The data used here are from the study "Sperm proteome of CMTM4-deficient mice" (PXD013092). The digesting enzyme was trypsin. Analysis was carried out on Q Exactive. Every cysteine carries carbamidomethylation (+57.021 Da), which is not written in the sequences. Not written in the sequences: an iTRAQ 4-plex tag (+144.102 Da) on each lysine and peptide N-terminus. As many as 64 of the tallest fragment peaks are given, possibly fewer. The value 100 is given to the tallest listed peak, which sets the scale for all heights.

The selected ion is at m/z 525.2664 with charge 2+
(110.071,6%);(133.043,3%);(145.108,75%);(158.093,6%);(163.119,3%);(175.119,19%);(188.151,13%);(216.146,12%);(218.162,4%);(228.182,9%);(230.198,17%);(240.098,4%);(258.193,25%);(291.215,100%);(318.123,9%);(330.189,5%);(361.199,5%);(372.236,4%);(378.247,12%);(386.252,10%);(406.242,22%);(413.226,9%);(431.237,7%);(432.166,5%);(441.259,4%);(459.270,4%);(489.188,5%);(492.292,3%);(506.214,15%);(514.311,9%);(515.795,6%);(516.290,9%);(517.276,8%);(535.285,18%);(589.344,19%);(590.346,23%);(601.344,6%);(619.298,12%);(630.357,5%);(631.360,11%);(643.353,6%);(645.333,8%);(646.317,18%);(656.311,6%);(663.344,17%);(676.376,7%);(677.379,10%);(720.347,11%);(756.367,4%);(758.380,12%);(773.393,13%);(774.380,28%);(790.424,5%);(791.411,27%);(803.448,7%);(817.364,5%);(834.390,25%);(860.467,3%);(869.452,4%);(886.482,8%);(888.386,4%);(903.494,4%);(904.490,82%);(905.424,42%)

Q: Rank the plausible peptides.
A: ANTLGNCR
Confidence: high, 99%
Not ruled out: none

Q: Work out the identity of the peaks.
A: 175.119 -> y1+; 506.214 -> y4+; 619.298 -> y5+; 720.347 -> y6+; 834.390 -> y7+; 216.146 -> b1+; 330.189 -> b2+; 431.237 -> b3+; 601.344 -> b5+; 158.093 -> y1-NH3+; 318.123 -> y2-NH3+; 432.166 -> y3-NH3+; 489.188 -> y4-NH3+; 817.364 -> y7-NH3+; 413.226 -> b3-H2O+; 188.151 -> a1+; 133.043 -> immonium C(cam); 145.108 -> cleaved tag

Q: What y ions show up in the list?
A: y1, y4, y5, y6 and y7.